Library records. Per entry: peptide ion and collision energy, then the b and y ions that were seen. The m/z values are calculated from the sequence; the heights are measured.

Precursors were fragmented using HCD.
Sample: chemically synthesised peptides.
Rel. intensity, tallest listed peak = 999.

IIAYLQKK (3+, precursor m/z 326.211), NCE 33
147.113	500	y1
227.175	166	b2
258.679	42	y4²⁺
275.208	916	y2
298.213	104	b3
340.211	208	y5²⁺
375.729	83	y6²⁺
403.266	416	y3
461.276	42	b4
516.350	999	y4
679.414	500	y5
750.451	458	y6

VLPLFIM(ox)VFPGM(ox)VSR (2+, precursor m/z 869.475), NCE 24
213.160	30	b2
262.151	20	y2
310.213	30	b3
361.219	10	y3
423.297	30	b4
565.276	20	y5
570.365	70	b5
658.331	20	y11²⁺
662.329	220	y6
683.449	50	b6
763.399	999	y13²⁺
809.397	150	y7
819.941	40	y14²⁺
830.484	30	b7
908.466	70	y8
929.553	60	b8
1055.501	110	y9
1076.621	50	b9
1168.585	90	y10
1315.654	60	y11
1525.791	30	y13

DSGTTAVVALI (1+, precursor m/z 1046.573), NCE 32
245.186	70	y2
361.135	100	b4
462.183	70	b5
533.220	999	b6
632.289	869	b7
731.357	330	b8
802.394	290	b9

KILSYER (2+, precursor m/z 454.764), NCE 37
175.119	290	y1
242.186	40	b2
304.162	30	y2
467.225	50	y3
554.257	300	y4
667.341	999	y5
780.425	450	y6

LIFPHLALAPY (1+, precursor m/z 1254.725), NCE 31
227.175	120	b2
279.134	80	y2
374.244	70	b3
471.297	50	b4
534.292	20	y5
608.355	509	b5
721.440	649	b6
784.435	30	y7
792.477	999	b7
881.488	90	y8
905.561	659	b8
976.598	739	b9
1028.556	30	y9

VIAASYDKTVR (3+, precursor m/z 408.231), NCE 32
175.119	460	y1
213.160	250	b2
252.169	40	y4²⁺
274.187	230	y2
284.197	20	b3
309.682	100	y5²⁺
375.235	370	y3
391.214	380	y6²⁺
434.730	999	y7²⁺
470.248	619	y8²⁺
503.330	759	y4
505.767	809	y9²⁺
562.309	90	y10²⁺
618.357	929	y5
781.420	440	y6
868.452	749	y7
939.489	240	y8
1010.527	90	y9

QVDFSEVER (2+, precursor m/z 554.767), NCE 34
175.119	280	y1
228.134	50	b2
304.162	100	y2
343.161	30	b3
403.230	220	y3
532.273	240	y4
619.305	869	y5
766.373	460	y6
881.400	999	y7
980.468	100	y8

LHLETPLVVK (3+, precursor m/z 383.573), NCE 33
147.113	629	y1
246.181	500	y2
251.150	999	b2
278.197	220	y5²⁺
345.250	380	y3
364.234	509	b3
458.334	240	y4
493.277	250	b4
555.386	190	y5
594.325	230	b5

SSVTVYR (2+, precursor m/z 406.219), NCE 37
175.071	200	b2
175.119	839	y1
338.182	260	y2
437.251	300	y3
538.298	999	y4
637.367	290	y5
724.399	60	y6

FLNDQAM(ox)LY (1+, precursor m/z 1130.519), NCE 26
261.160	100	b2
295.165	40	y2
375.203	100	b3
442.201	280	y3
490.230	270	b4
513.238	170	y4
618.288	559	b5
641.296	220	y5
689.325	999	b6
756.323	130	y6
836.361	969	b7
870.366	210	y7
949.445	899	b8
983.450	30	y8

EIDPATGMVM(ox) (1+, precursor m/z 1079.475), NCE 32
166.053	639	y1
265.122	999	y2
358.161	120	b3
396.162	280	y3
453.184	220	y4
554.231	330	y5
627.298	150	b6
684.320	420	b7
722.321	959	y7
815.360	539	b8
914.429	130	b9

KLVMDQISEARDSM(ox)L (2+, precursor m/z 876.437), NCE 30
132.102	75	y1
242.186	350	b2
341.255	674	b3
472.295	350	b4
587.322	524	b5
693.856	150	b12²⁺
708.334	300	y6
715.381	225	b6
737.372	150	b13²⁺
810.890	275	b14²⁺
828.465	300	b7
837.377	225	y7
924.409	999	y8
1037.493	450	y9
1165.552	450	y10
1280.579	350	y11
1411.619	350	y12
1510.688	200	y13